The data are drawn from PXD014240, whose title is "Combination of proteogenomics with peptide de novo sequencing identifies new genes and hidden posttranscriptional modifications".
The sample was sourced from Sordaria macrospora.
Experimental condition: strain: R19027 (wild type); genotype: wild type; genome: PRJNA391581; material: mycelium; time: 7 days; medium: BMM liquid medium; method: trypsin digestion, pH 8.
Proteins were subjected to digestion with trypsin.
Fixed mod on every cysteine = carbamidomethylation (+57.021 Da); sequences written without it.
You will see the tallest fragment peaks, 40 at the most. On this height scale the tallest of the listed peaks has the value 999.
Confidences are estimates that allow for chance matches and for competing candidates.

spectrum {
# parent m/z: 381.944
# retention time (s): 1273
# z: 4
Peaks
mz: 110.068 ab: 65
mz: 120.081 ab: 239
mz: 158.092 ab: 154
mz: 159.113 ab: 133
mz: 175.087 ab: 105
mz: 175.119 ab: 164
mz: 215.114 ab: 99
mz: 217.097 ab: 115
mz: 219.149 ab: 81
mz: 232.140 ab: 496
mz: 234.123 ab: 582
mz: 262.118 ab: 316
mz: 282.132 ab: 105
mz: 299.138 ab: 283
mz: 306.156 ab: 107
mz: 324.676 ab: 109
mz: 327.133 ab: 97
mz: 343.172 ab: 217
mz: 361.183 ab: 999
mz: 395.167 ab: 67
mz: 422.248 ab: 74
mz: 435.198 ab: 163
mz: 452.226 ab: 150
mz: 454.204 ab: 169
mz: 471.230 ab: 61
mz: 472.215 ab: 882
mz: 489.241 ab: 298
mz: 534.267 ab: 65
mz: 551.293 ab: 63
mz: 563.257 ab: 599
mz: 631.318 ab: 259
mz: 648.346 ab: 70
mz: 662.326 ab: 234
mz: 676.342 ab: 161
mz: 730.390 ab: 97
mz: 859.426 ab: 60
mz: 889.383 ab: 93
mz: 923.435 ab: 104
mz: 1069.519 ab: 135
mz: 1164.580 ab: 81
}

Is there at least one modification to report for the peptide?
No, none to report.

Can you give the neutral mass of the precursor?
Take the m/z, subtract 1.00728, multiply what remains by 4, and you get 1523.747 Da.

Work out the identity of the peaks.
175.119 is y1 +R | 232.140 is y2 +G | 489.241 is y4 +QE | 730.390 is y6 +QI | 859.426 is y7 +E | 534.267 is y9^2 +AH | 262.118 is b2 +NF | 361.183 is b3 +V | 923.435 is b8 | 1164.580 is b10 +IQ | 158.092 is y1-NH3 | 215.114 is y2-NH3 | 471.230 is y4-H2O | 472.215 is y4-NH3 | 343.172 is b3-H2O | 234.123 is a2 | 306.156 is int(PAH) | 395.167 is int(HEQ) | 435.198 is int(PAHE) | 563.257 is int(PAHEQ) | 676.342 is int(PAHEQI) | 120.081 is imm F

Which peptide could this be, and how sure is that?
1. NFVPAHEQIQEGR (prob. 0.99)

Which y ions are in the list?
y1, y2, y4, y6, y7 and y9.

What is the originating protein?
Formate dehydrogenase (SMACR_02657, A0A8S9A2M9), residues 211 to 223.

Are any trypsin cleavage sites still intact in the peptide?
Count: 0.